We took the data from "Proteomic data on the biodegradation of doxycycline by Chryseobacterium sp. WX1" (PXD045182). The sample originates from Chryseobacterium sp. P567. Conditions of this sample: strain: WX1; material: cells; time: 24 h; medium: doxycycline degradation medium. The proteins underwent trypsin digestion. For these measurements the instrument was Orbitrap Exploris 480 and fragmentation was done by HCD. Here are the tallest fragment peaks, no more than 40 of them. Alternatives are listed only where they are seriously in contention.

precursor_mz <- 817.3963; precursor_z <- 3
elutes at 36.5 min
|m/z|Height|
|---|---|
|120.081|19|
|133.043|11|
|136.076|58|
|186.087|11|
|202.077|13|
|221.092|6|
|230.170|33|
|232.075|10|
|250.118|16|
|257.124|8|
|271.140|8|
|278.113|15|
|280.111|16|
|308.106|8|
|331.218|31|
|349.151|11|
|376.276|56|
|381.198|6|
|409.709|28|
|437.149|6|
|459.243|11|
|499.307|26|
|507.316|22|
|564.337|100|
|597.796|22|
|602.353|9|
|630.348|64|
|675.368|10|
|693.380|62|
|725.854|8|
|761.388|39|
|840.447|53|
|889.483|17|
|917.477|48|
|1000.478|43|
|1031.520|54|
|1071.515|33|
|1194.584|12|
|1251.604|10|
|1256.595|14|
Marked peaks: 376.28 (y1), 507.32 (y2), 564.34 (y3), 693.38 (y4), 840.45 (y5), 1000.48 (y6), 1071.52 (y7), 1256.60 (y9), 331.22 (b1), 499.31 (b3), 630.35 (b4), 761.39 (b5), 917.48 (b7), 1031.52 (b8), 1194.58 (b9), 1251.60 (b10), 675.37 (y4-H2O), 602.35 (a4), 889.48 (a7), 186.09 (internal-GQ), 221.09 (internal-YG), 232.08 (internal-AC[+57.0215]), 250.12 (internal-NY-CO), 257.12 (internal-GQA), 271.14 (internal-GVN), 278.11 (internal-NY), 280.11 (internal-C[+57.0215]F-CO), 308.11 (internal-C[+57.0215]F), 349.15 (internal-YGQ), 437.15 (internal-C[+57.0215]FE), 120.08 (F immonium), 133.04 (C(cam) immonium), 136.08 (Y immonium), 230.17 (whole tag)
Proposed peptide: [+229.1629]-TPAMMGVNYGQAC[+57.0215]FEGMK[+229.1629] (very strong, 99%)
Modifications: a TMT 6/10/11-plex tag on the N-terminus, carbamidomethylation on C13 and a TMT 6/10/11-plex tag on K18; Chemical formula: C100[13C]8H170N24[15N]2O30S4; Calculated mass: 2449.1668 Da; Mass error: +0.1 ppm; Intensity explained: 91%; Cleavages seen: 15 of 17; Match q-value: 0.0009; Precursor neutral mass: 2449.167 Da; Peptide ends: one end was not made by the enzyme; Order taken from the database: P2-A3, G6-V7